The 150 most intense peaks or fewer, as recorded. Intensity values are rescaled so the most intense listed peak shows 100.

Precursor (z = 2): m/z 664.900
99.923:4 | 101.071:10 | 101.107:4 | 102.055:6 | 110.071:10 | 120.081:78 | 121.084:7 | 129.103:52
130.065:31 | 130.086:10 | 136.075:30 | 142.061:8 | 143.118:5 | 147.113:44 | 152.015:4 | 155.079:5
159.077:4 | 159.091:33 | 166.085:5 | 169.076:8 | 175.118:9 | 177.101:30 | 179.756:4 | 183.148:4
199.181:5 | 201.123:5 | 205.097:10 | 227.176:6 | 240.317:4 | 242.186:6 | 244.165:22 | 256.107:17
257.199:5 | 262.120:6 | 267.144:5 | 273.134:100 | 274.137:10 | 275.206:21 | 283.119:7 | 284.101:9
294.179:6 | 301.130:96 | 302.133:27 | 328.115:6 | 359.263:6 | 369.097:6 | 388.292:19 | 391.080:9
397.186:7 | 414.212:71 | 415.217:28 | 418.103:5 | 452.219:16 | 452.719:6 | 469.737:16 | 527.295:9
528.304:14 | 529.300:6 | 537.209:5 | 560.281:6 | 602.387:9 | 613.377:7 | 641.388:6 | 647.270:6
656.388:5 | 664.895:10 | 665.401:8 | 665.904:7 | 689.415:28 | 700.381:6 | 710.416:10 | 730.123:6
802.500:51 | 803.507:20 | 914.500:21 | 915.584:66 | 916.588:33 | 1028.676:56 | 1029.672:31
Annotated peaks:
y(1) +K 147.113
y(2) +K 275.206
y(3) +L 388.292
y(5) +DV 602.387
y(6) +S 689.415
y(7) +L 802.500
y(8) +L 915.584
y(9) +L 1028.676
b(2) +NW 301.130
b(3) +L 414.212
b(4) +L 527.295
y(1)-H2O 129.103
y(1)-NH3 130.086
b(2)-H2O 283.119
b(2)-NH3 284.101
b(3)-NH3 397.186
a(2) 273.134
precursor-NH3++ 656.388
precursor++ 664.895
internal LL-CO 199.181
internal LS 201.123
internal LL 227.176
internal LK 242.186
internal SDV 302.133
internal LSDV 415.217
imm. K 101.107
imm. W 159.091
a(2) iso1 274.137
precursor++ iso1 665.401
precursor++ iso2 665.904
y(7) iso1 803.507
y(8) iso1 916.588
y(9) iso1 1029.672
ID: NWLLLSDVLKK
Posterior probability: 99%
Mods: none
Explained intensity: 64%
Bond coverage: 8 of 10
Protein's organism: Homo sapiens

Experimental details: The sample material stems from Homo sapiens. Sample conditions: method: label-free. Digest: trypsin. Dissociation method: HCD.